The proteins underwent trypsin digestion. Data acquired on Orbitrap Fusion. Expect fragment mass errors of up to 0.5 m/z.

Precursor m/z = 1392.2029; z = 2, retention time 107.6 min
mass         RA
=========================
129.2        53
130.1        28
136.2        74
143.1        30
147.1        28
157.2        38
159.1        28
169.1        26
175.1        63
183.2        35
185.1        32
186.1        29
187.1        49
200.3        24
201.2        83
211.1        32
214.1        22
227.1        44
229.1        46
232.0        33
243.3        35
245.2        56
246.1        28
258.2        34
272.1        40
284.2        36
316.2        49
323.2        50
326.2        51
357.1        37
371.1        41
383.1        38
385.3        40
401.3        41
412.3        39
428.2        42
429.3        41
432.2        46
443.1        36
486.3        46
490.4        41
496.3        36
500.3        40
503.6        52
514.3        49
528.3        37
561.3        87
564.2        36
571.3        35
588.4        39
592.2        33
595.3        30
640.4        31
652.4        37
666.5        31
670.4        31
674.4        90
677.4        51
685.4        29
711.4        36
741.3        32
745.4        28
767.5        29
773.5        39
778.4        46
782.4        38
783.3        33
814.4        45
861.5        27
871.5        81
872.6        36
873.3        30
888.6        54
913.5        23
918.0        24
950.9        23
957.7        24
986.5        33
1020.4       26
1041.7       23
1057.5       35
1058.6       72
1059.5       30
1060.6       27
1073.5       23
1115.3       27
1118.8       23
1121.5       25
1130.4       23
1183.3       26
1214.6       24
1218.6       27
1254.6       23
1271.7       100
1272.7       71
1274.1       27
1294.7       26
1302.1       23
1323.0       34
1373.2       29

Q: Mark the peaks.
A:
* 147.1 = y1 +K
* 490.4 = y4 +DEV
* 561.3 = y5 +A
* 674.4 = y6 +L
* 773.5 = y7 +V
* 888.6 = y8 +D
* 1058.6 = y10 +GL
* 1214.6 = y12 +GV
* 1271.7 = y13 +G
* 157.2 = b2 +GV
* 385.3 = b4 +ID
* 514.3 = b5 +E
* 677.4 = b6 +Y
* 1041.7 = y10-NH3
* 496.3 = b5-H2O
* 129.2 = a2
* 1254.6 = b12-NH3 or y13-NH3
* 136.2 = immonium Y
* 1059.5 = y10 13C
* 1272.7 = y13 13C

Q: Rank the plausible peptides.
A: GVIDEYFTGTTSQLGGVGLDVLADEVK, 0.99

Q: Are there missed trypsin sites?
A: No site was missed.

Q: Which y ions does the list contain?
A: y1, y4, y5, y6, y7, y8, y10, y12 and y13.

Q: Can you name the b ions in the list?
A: b2, b4, b5 and b6.